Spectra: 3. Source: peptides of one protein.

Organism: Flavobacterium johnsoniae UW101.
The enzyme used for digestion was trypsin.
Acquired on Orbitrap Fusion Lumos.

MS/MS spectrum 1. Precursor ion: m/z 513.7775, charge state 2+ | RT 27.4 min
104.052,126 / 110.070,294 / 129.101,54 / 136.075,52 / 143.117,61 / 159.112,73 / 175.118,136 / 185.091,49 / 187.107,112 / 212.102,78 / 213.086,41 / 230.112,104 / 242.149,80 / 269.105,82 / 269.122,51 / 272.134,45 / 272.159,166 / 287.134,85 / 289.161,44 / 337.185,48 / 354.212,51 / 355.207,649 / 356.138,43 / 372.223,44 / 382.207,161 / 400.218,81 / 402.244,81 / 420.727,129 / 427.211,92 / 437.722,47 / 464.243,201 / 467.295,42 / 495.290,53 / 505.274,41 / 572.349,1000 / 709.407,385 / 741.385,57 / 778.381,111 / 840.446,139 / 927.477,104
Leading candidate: VSMHGILNR
Conf.: 99%
Ion assignments: imm. M = 104.052; imm. H = 110.070; a2 = 159.112; y1 = 175.118; b2 = 187.107; int. MH = 269.105; y2-NH3 = 272.134; y2 = 289.161; y6++ = 355.207; int. SMH = 356.138; y3 = 402.244; y7++ = 420.727; y8++ = 464.243; y5 = 572.349; y6 = 709.407; y7 = 840.446; y8 = 927.477

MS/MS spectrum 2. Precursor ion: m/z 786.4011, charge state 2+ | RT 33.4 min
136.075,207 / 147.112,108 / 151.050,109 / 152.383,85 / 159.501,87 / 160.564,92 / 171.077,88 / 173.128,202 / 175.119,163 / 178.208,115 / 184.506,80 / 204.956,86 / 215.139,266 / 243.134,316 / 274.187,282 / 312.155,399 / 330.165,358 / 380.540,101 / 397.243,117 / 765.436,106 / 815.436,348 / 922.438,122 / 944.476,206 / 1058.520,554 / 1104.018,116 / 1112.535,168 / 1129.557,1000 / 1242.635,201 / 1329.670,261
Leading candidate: IESIANENLNAEVR
Conf.: 99%
Ion assignments: y1 = 175.119; a2 = 215.139; b2 = 243.134; y2 = 274.187; b3-H2O = 312.155; b3 = 330.165; y7 = 815.436; y8 = 944.476; y9 = 1058.520; y10-NH3 = 1112.535; y10 = 1129.557; y11 = 1242.635; y12 = 1329.670

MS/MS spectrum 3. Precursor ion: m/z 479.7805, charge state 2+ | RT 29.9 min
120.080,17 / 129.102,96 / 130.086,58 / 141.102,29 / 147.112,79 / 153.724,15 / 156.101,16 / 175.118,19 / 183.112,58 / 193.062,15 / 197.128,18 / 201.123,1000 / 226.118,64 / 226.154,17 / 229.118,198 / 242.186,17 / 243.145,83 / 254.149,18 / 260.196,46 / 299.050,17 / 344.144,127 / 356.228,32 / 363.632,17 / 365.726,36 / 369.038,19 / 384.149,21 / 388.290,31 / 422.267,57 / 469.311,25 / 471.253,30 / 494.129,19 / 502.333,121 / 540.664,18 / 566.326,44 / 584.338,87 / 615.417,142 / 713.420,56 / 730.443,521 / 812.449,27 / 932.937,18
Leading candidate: DLDINKLK
Conf.: 99%
Ion assignments: y1-H2O = 129.102; y1-NH3 = 130.086; y1 = 147.112; a2 = 201.123; b2 = 229.118; y2-H2O = 242.186; int. NK = 243.145; y2 = 260.196; b3 = 344.144; int. INK = 356.228; y6++ = 365.726; y3 = 388.290; y7++ = 422.267; int. INKL = 469.311; int. DINK = 471.253; y4 = 502.333; y5 = 615.417; y6-NH3 = 713.420; y6 = 730.443; b7 = 812.449

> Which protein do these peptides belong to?
AsmA family protein (Fjoh_3185, A5FF12).

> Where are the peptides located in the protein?
IESIANENLNAEVR (39-52), DLDINKLK (347-354), VSMHGILNR (545-553).

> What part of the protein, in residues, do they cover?
In residues: 31 of 1090, or 3%.